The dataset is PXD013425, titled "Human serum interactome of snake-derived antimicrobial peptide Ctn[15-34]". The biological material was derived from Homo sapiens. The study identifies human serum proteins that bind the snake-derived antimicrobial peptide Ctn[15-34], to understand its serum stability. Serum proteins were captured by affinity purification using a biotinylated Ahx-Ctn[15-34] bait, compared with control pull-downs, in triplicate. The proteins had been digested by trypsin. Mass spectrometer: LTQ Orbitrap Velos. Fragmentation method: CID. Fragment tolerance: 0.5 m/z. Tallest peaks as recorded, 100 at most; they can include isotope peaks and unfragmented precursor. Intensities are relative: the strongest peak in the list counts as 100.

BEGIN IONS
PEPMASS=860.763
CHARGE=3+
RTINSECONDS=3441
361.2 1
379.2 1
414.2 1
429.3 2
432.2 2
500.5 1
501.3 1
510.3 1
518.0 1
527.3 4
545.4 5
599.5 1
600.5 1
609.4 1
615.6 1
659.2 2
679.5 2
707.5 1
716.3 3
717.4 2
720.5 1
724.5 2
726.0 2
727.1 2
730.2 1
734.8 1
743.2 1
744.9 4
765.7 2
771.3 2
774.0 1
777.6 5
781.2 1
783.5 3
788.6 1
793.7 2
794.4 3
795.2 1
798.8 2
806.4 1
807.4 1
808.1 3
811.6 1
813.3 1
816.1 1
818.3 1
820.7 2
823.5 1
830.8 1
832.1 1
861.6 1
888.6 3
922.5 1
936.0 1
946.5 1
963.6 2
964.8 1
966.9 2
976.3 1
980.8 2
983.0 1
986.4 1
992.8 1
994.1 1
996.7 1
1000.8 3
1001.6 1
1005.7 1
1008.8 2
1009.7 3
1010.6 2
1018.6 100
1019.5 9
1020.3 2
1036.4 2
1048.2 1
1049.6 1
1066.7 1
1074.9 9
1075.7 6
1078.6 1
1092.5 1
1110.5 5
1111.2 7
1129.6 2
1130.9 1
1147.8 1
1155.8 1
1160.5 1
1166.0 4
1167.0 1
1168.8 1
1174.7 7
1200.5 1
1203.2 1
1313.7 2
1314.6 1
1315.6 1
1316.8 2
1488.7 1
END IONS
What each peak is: b(4)+ = 432.2; b(5)-H2O+ = 527.3; b(5)+ = 545.4; y(11)++ = 659.2; y(12)++ = 716.3; y(13)++ = 744.9; y(21)+++ = 783.5; y(14)++ = 794.4; y(16)++ = 888.6; y(8)+ = 1000.8; y(8)+ M+1 = 1001.6; y(18)-H2O++ = 1009.7; y(18)++ = 1018.6; y(19)++ = 1074.9; y(20)++ = 1110.5; y(21)++ = 1174.7
Top candidate: TMQALPYSTVGN[Deamidated]SNN[Deamidated]YLHLSVLR (confidence 0.40); or TMQALPYSTVGN[Deamidated]SN[Deamidated]NYLHLSVLR (confidence 0.35); or TMQALPYSTVGNSN[Deamidated]N[Deamidated]YLHLSVLR (confidence 0.20)
Neutral mass: 2579.267 Da